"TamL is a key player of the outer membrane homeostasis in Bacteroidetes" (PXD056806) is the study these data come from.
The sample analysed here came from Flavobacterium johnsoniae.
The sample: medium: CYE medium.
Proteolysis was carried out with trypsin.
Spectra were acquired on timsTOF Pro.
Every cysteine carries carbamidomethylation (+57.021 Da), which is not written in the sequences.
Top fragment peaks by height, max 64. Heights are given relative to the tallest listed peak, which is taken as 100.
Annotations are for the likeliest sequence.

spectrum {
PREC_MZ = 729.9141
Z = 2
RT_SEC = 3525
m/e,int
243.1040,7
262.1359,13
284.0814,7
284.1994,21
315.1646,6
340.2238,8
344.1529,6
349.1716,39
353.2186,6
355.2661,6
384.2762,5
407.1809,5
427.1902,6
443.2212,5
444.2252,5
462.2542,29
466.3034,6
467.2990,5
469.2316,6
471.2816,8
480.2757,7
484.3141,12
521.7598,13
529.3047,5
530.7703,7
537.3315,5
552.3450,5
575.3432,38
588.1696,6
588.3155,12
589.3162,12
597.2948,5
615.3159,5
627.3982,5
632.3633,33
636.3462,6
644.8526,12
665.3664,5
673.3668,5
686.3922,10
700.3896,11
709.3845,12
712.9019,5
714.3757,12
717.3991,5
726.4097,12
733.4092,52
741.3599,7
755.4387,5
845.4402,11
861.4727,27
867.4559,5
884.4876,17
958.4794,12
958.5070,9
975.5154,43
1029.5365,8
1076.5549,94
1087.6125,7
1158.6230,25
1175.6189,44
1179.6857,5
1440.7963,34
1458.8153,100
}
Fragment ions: p 1458.8153, y10 1076.5549, y7 733.4092, y11 1175.6189, y9 975.5154, y3 349.1716, y5 575.3432, y6 632.3633, y4 462.2542, y8 861.4727, y11-NH3 1158.6230, b3 284.1994, b9 884.4876, y2 262.1359, b7 726.4097, y9-NH3 958.4794, b5 484.3141, y11²⁺ 588.3155, y12²⁺ 644.8526, b7-NH3 709.3845, y12-NH3²⁺ 636.3462, b5-H2O 466.3034, internal VTN 315.1646, b9-NH3 867.4559, internal VTNQ 443.2212, y13²⁺ 673.3668, b12-H2O 1179.6857
Possible peptides:
1. IGIVTNQTGILSDK (99%)
Molecular formula: C63H111N17O22
Error: +3.2 ppm
Matched intensity: 71%
Neutral mass: 1457.814 Da
Residues the ladder does not order: D13-K14